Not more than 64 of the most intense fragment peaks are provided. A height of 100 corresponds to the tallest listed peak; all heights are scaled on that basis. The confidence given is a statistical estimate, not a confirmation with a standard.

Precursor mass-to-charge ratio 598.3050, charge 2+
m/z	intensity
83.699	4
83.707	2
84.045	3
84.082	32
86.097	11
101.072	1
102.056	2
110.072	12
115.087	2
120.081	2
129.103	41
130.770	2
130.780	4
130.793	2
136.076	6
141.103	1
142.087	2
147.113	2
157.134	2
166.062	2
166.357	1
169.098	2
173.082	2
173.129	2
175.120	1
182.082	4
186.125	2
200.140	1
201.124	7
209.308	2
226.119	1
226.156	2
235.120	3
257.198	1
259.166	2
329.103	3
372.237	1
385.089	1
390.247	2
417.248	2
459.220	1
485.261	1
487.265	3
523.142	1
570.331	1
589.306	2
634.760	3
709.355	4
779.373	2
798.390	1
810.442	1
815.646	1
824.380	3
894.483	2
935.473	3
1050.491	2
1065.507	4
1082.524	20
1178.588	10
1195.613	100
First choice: KSRDYEREI (probable)
Calculated monoisotopic mass: 1194.5993 Da | Cleavages seen: 4 of 8 | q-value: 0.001 | Protein match: Lymphoid-specific helicase (HELLS, Q9NRZ9) | Neutral mass: 1194.595 Da
Identified fragments: 417.248 -> y3 +REI | 709.355 -> y5 +YE | 824.380 -> y6 +D | 372.237 -> b3 +KSR | 487.265 -> b4 +D | 779.373 -> b6 +YE | 935.473 -> b7 +R | 1050.491 -> y8-NH3 | 589.306 -> p-H2O^2 | 1195.613 -> p | 84.045 -> E-H2O immonium | 84.082 -> K-NH3 immonium | 86.097 -> L/I immonium | 102.056 -> E immonium | 136.076 -> Y immonium

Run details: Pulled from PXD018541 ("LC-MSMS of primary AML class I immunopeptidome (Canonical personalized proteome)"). The sample was taken from Homo sapiens. The sample: material: leukemic blasts; clinical group: acute myeloid leukemia; extract: MHC class I peptides. The analysis was done without digesting the sample with a protease. Acquisition instrument: Q Exactive HF.